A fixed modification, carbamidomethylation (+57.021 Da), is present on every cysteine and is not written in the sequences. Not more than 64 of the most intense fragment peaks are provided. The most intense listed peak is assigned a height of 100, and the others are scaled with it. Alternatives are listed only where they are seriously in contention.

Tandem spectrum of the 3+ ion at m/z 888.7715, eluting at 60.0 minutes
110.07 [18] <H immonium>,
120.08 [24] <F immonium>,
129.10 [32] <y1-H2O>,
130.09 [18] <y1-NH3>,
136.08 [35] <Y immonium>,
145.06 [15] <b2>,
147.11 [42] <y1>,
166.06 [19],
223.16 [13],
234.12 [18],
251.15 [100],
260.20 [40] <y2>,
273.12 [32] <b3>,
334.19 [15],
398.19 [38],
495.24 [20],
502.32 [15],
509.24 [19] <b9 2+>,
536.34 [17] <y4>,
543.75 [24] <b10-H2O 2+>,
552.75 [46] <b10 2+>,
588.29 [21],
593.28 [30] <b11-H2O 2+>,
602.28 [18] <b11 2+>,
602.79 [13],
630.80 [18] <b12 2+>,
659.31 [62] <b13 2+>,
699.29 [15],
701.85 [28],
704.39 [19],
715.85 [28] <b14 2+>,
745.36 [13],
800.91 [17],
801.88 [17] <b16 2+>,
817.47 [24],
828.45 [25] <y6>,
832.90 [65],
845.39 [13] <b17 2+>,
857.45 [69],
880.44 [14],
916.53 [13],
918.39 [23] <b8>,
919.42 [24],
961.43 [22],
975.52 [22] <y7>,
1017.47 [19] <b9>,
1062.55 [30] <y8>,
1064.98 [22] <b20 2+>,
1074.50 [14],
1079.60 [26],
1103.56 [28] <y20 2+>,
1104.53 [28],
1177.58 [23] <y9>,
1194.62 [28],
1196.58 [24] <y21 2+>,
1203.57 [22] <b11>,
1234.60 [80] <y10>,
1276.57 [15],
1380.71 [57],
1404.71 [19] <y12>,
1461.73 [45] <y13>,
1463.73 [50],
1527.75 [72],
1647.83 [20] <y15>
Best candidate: SGQWGQHHVSVGGLGDSFYEYLLK
Match probability: 99%
Could also be: -
Elemental formula: C122H174N32O36
Calculated mass: 2663.2769 Da
Explained intensity: 52%
Bond coverage: 17 of 23
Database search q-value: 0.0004
Neutral mass: 2663.293 Da
Cleavage: one end was not made by the enzyme
Order taken from the database: S1-G2, G5-H8, Y19-E20, Y21-L22

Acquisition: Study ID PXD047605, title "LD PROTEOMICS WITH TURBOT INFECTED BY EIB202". Sample source (organism): Scophthalmus maximus. Conditions of this sample: material: liver lipid droplets; time: 48 hours post-injection; treatment: PBS injection (control). Peptides were generated by digestion with trypsin. Setup: Q Exactive HF, HCD.